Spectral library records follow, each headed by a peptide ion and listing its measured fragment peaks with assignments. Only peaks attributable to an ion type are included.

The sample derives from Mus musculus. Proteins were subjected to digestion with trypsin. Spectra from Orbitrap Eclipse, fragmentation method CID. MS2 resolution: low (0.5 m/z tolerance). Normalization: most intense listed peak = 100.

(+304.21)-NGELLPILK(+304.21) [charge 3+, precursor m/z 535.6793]
<peaks>
{387.86, 100} = y4++
{416.37, 20} = b5++
{444.56, 3} = y5++
{448.39, 8} = a2+
{451.45, 54} = y1+
{464.80, 11} = b6++
{500.80, 2} = y6++
{521.57, 26} = b7++
{564.54, 16} = y2+
{577.93, 49} = b8++
{588.52, 10} = b3-NH3+
{677.67, 2} = y3+
{718.47, 11} = b4+
{774.52, 15} = y4+
{775.58, 4} = y4+ M+1
{831.47, 52} = b5+
{832.45, 12} = b5+ M+1
</peaks>
How sure: 99%

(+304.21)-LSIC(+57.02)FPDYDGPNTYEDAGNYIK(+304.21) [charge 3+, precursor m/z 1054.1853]
<peaks>
{418.33, 7} = b1+
{451.41, 49} = y1+
{564.45, 32} = y2+
{565.40, 14} = y2+ M+1
{618.51, 12} = b3+
{727.48, 18} = y3+
{728.32, 11} = y3+ M+1
{778.42, 16} = b4+
{841.58, 16} = y4+
{893.26, 32} = b13++
{898.64, 52} = y5+
{899.64, 22} = y5+ M+1
{925.52, 72} = b5+
{926.57, 43} = b5+ M+1
{969.51, 8} = y6+
{1084.55, 15} = y7+
{1123.25, 7} = b17-H2O++
{1137.56, 9} = b7+
{1160.84, 7} = b18++
{1213.52, 13} = y8+
{1214.48, 12} = y8+ M+1
{1299.49, 100} = b20++
{1376.56, 8} = y9+
{1415.52, 22} = b9+
</peaks>
How sure: 99%